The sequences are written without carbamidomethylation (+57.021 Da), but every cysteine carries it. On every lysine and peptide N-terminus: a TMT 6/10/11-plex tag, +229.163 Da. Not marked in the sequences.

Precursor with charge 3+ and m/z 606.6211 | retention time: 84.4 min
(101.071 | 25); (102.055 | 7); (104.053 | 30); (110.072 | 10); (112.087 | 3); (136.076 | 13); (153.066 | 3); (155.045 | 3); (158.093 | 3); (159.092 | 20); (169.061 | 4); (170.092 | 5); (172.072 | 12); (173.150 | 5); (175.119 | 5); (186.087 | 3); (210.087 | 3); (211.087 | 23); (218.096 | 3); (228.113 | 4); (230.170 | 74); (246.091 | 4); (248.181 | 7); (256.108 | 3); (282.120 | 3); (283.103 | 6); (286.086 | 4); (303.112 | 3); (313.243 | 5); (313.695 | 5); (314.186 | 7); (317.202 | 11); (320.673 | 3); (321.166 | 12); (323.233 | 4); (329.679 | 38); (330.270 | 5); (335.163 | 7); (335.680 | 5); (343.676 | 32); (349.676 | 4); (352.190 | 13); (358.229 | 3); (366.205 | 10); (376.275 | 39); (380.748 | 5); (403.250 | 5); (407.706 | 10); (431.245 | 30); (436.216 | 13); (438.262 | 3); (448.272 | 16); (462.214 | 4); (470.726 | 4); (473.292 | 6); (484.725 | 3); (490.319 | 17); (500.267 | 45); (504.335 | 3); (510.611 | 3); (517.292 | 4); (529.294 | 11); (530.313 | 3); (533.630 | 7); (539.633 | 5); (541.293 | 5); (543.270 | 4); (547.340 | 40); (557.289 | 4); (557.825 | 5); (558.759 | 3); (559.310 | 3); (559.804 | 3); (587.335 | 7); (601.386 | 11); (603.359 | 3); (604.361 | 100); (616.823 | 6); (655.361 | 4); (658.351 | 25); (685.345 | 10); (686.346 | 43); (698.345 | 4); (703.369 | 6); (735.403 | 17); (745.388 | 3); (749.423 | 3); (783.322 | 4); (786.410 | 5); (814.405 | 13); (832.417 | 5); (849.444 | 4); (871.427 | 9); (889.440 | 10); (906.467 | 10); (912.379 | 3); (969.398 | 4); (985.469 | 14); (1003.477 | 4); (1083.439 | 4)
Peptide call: SNS[Phospho]WQGNMGGNK (confidence 0.99)
Modifications: phosphorylation on S3
Monoisotopic mass: 1816.8333 Da
Precursor mass error: +4.5 ppm
Explained intensity: 56%
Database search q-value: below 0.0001
Stretches of unproven order: S3-Q5
Fragment annotation: 101.071: Q immonium; 104.053: M immonium; 158.093: internal QG-CO; 159.092: W immonium; 172.072: internal GN; 186.087: internal QG; 218.096: internal NM-CO; 230.170: whole tag; 246.091: internal NM; 303.112: internal GNM; 317.202: b1; 376.275: y1; 403.250: a2; 431.245: b2; 473.292: y2-NH3; 490.319: y2; 500.267: b3-H3PO4; 530.313: y3-NH3; 547.340: y3; 587.335: y4-NH3; 604.361: y4; 686.346: b4-H3PO4; 735.403: y5; 814.405: b5-H3PO4; 832.417: y6-NH3; 849.444: y6; 871.427: b6-H3PO4; 889.440: y7-NH3; 906.467: y7; 912.379: b5; 969.398: b6; 985.469: b7-H3PO4; 1083.439: b7

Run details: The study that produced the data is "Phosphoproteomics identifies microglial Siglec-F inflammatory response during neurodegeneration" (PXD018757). organism=Mus musculus. Sample conditions: method: TMT labelled, phosphopeptide enrichment, LC-MS/MS. Proteins were cut into peptides with trypsin. Acquired with HCD fragmentation.